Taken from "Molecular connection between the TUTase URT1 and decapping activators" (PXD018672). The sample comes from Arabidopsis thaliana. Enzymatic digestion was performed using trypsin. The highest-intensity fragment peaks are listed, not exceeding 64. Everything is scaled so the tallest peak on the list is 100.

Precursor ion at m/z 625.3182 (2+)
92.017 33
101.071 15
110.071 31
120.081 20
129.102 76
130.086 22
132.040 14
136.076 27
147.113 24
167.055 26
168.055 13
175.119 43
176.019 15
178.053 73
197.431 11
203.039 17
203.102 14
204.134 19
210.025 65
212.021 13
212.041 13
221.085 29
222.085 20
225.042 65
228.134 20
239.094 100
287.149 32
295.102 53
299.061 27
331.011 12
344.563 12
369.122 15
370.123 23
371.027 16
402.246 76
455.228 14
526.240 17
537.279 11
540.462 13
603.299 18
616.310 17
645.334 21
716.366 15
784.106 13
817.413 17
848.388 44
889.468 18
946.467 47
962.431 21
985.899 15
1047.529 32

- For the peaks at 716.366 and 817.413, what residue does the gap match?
  Gap 101.047: threonine (T), residue mass 101.048.

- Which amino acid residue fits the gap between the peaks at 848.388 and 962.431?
  The gap equals 114.043 and corresponds to asparagine (N), which has a residue mass of 114.043.

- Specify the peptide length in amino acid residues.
  11 residues long.

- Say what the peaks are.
  175.119 -> y1 | 402.246 -> y3 | 645.334 -> y6 | 716.366 -> y7 | 817.413 -> y8 | 946.467 -> y9 | 848.388 -> b8 | 962.431 -> b9 | 287.149 -> b2-NH3 | 616.310 -> parent-H2O^2 | 120.081 -> immonium F

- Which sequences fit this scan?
  FRETAAGDNLR
Assignment confidence: 0.99

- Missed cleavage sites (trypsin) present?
  No cut occurred after R2, so the count is 1.

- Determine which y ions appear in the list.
  y1, y3, y6, y7, y8 and y9.